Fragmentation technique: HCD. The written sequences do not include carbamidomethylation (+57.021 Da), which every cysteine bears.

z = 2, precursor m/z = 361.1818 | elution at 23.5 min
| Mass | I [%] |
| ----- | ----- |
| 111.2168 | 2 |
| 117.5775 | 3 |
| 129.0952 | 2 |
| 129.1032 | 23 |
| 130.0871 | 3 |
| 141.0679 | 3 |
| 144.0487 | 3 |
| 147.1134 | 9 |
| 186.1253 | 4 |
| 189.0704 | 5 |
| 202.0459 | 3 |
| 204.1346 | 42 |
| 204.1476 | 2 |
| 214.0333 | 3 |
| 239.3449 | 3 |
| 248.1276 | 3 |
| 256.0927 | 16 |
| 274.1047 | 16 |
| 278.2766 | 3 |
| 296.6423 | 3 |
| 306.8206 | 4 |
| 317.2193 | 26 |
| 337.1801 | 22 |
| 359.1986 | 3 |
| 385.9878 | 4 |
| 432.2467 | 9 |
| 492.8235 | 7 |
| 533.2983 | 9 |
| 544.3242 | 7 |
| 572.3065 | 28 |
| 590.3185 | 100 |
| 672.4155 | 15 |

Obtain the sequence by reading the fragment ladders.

Converting the precursor at m/z 361.1818 (2+) to neutral mass gives 720.349 Da.

y series from the C-terminal end, starting value H2O + H+ (19.018):
y1 147.1134: +128.0956 = K
y2 204.1346: +57.0212 = G
y3 317.2193: +113.0847 = L/I
y4 432.2467: +115.0274 = D
y5 533.2983: +101.0516 = T
y6 590.3185: +57.0202 = G
Last y -> MH+ (whole peptide): 131.04 = M

The peptide comes out as MGTDLGK, calculated mass 720.348 Da. The mass differences alone cannot distinguish L from I.

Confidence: 0.99
Marked peaks:
m/z 129.1032: y1-H2O
m/z 130.0871: y1-NH3
m/z 147.1134: y1
m/z 186.1253: y2-H2O
m/z 189.0704: b2
m/z 204.1346: y2
m/z 256.0927: int(GTD-H2O)
m/z 274.1047: int(GTD)
m/z 317.2193: y3
m/z 432.2467: y4
m/z 533.2983: y5
m/z 572.3065: y6-H2O
m/z 590.3185: y6